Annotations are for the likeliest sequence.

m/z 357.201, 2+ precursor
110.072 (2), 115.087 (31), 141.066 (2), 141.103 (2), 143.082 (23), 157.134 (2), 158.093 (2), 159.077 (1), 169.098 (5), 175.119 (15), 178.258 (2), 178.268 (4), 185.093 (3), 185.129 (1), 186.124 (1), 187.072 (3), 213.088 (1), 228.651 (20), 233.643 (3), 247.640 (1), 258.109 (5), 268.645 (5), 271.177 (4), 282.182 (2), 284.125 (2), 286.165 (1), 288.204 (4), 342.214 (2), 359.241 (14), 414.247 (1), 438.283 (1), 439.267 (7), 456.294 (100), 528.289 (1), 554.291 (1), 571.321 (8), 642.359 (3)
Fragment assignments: 175.119 y1 +R; 288.204 y2 +I; 359.241 y3 +A; 456.294 y4 +P; 228.651 y4 2+; 571.321 y5 +D; 286.165 y5 2+; 642.359 y6 +A; 143.082 b2 +AA; 258.109 b3 +D; 158.093 y1-NH3; 271.177 y2-NH3; 342.214 y3-NH3; 438.283 y4-H2O; 439.267 y4-NH3; 554.291 y5-NH3; 115.087 a2; 141.103 internal PA-CO; 157.134 internal AI-CO; 159.077 internal AD-CO; 169.098 internal PA; 185.093 internal DP-CO; 185.129 internal AI; 187.072 internal AD; 213.088 internal DP; 282.182 internal PAI; 284.125 internal ADP
Leading candidate: AADPAIR 0.99
PTMs: none | Molecular formula: C30H52N10O10 | Backbone bonds with an ion: 6 of 6 | Precursor neutral mass: 712.387 Da | Order not shown by the fragments: none

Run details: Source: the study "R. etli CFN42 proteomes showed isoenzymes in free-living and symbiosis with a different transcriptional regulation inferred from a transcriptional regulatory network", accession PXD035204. The material is from Rhizobium etli CFN 42. Sample details: strain: CFN42; material: free-living cells; setting: free-living culture; time: 6 h growth; medium: minimal medium with ammonium chloride and succinate. Digestion of the proteins employed trypsin. Tandem mass spectra were obtained on LTQ by means of HCD fragmentation.